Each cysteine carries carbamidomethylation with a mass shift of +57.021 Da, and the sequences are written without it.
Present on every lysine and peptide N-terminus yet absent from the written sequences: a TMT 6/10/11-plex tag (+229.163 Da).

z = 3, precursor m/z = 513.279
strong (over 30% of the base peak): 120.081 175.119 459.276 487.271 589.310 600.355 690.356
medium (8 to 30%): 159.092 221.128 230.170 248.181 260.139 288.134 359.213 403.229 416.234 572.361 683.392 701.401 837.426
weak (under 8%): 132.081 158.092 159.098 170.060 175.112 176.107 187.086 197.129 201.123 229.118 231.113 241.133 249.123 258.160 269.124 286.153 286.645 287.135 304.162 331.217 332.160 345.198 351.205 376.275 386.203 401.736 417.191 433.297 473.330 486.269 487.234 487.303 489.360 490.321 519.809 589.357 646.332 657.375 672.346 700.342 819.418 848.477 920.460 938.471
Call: EGAITFTWVER
Estimated probability: 99%
Modified residues: only the fixed ones; Intensity explained: 86%; Backbone bonds with an ion: 10 of 10; Protein match: Signal transducer and activator of transcription 1-alpha/beta (STAT1, P42224); Location: 609-619; Protein's organism: Homo sapiens; Residues the ladder does not order: none
Interpreted peaks:
120.08  imm. F
158.09  y1-NH3
159.09  imm. W
175.12  y1
201.12  VE-CO internal
221.13  TF-CO internal
229.12  VE internal
230.17  tag ion
231.11  TF-H2O internal
249.12  TF internal
260.14  TW-CO internal
286.15  y2-H2O
286.65  y4-NH3^2
287.14  y2-NH3
288.13  TW internal
304.16  y2
331.22  a1
359.21  b1
386.20  y3-NH3
403.23  y3
416.23  b2
459.28  a3
487.27  b3
572.36  a4
589.31  y4
600.36  b4
672.35  y5-H2O
683.39  b5-H2O
690.36  y5
701.40  b5
819.42  y6-H2O
837.43  y6
848.48  b6
920.46  y7-H2O
938.47  y7

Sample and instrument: The origin of the sample is Homo sapiens. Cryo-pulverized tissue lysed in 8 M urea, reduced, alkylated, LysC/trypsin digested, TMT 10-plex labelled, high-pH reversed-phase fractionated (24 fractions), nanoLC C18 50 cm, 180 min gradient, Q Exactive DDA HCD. The protein sample was treated with trypsin for digestion. Fragment spectra were generated by HCD and measured on Q Exactive.